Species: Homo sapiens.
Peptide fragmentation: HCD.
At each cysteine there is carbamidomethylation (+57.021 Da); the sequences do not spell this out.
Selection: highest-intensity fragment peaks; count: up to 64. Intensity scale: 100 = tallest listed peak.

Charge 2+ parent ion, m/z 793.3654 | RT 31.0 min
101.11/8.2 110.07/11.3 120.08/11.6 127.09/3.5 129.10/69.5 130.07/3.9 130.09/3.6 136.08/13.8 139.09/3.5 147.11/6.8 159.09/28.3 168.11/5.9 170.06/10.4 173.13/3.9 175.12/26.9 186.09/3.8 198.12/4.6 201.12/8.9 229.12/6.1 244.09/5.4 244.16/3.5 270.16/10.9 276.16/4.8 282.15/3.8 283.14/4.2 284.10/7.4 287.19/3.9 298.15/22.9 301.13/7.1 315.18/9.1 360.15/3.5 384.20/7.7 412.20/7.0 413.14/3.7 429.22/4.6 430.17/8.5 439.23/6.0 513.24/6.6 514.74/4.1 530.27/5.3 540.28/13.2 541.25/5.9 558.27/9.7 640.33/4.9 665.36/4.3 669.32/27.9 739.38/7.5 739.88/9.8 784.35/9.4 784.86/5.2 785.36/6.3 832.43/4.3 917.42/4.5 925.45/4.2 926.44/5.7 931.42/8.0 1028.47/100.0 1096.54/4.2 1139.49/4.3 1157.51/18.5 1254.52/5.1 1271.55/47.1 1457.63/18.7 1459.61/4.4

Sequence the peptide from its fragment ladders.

The uncharged mass of the precursor at m/z 793.3654 (2+) is 1584.716 Da.

y ladder, starting at 19.018 for water plus a proton, read from the C-terminus:
y1 175.12: +156.10 = R
y2 276.16: +101.04 = T
y3 439.23: +163.07 = Y
y4 540.28: +101.05 = T
y5 669.32: +129.04 = E
y6 784.35: +115.03 = D
y7 931.42: +147.07 = F
y8 1028.47: +97.05 = P
y9 1157.51: +129.04 = E
y10 1271.55: +114.04 = N
y11 1457.63: +186.08 = W
MH+ exceeds the last y ion by 128.09, corresponding to K

Here is the b series, read from the N-terminus and starting from a proton (1.007):
b2 315.18: +314.17 = a gap consistent with K + W
b3 429.22: +114.04 = N
b4 558.27: +129.05 = E
b(n) 917.42: +359.15 = an unassigned stretch

Result: KWNEPFDETYTR, 1584.721 Da (calculated).

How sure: very high, 99%
Peak labels:
a1	101.11
imm F	120.08
imm Y	136.08
imm W	159.09
y1	175.12
internal-NE	244.09
y2	276.16
a2	287.19
b2-NH3	298.15
internal-WN	301.13
b2	315.18
internal-PFD	360.15
b3-NH3	412.20
b3	429.22
internal-WNE	430.17
y3	439.23
y8^2	514.74
a4	530.27
y4	540.28
b4	558.27
y5	669.32
y6	784.35
parent-NH3^2	784.86
b6-NH3	785.36
b7	917.42
y7	931.42
y8	1028.47
y9	1157.51
y10-NH3	1254.52
y10	1271.55
y11	1457.63